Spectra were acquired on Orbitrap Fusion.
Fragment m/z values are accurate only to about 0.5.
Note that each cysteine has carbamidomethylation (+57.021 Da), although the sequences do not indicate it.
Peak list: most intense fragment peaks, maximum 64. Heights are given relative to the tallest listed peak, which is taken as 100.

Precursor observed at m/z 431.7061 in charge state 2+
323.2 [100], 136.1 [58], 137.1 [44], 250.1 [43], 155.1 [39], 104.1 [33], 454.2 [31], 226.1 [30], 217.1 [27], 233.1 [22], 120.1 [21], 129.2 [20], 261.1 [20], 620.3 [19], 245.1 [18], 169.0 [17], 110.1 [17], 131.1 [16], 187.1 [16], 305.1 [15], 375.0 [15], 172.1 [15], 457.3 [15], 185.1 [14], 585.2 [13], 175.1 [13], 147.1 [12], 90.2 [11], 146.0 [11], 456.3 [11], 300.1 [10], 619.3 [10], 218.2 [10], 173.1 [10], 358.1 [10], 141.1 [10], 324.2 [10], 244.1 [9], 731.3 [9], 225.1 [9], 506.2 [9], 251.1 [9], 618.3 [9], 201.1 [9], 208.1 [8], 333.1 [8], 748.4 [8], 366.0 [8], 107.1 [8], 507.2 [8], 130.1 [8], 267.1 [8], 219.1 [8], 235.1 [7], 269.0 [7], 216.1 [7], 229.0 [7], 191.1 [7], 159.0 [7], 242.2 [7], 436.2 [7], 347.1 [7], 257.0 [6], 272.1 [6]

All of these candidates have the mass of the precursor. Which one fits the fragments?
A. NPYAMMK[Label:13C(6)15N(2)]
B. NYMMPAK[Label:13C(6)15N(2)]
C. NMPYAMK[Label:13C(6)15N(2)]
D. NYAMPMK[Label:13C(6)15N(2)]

Select B (NYMMPAK[Label:13C(6)15N(2)]). Counting the matched b and y ions gives 4 for A, 7 for B, 5 for C and 4 for D.

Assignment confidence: 99%
What each peak is: 155.1 = y1, 226.1 = y2, 323.2 = y3, 454.2 = y4, 585.2 = y5, 748.4 = y6, 208.1 = y2-18, 436.2 = y4-18, 731.3 = y6-17, 261.1 = b2-17, 250.1 = a2, 104.1 = imm. M, 136.1 = imm. Y